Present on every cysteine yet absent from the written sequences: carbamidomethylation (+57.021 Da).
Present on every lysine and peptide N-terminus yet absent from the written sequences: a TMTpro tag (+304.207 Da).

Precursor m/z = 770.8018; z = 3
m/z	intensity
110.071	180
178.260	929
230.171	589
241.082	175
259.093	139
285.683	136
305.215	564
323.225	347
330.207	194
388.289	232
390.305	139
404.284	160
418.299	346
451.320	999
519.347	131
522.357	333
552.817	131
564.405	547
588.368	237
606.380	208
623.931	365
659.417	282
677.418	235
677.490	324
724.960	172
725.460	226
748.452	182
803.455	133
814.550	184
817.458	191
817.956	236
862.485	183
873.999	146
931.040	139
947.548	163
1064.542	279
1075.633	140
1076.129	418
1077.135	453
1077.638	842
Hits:
1. ITVEDSDKHLLK [very strong, 99%]
Elemental formula: C85[13C]21H179N19[15N]6O30 | Monoisotopic mass: 2309.3776 Da | From protein: Mitochondrial disaggregase (Clpb, Q60649) | Protein positions: 621-632 | Species: Mus musculus | Observed mass: 2309.384 Da | Residues the ladder does not order: V3-D5, S6-D7
Marked peaks: 451.320 [y_1], 564.405 [y_2], 677.490 [y_3], 814.550 [y_4], 623.931 [y_5++], 724.960 [y_7++], 418.299 [b_1], 519.347 [b_2], 862.485 [b_5], 1064.542 [b_7], 817.458 [b_9++], 873.999 [b_10++], 390.305 [a_1], 110.071 [Imm-H], 305.215 [tag ion], 725.460 [y_7++ M+1], 817.956 [b_9++ M+1]

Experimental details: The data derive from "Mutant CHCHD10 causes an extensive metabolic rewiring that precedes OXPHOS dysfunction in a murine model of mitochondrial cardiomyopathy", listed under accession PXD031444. Biological source: Mus musculus. The sample: material: heart. The protease here was trypsin. How were the spectra acquired? On Orbitrap Fusion Lumos, using HCD.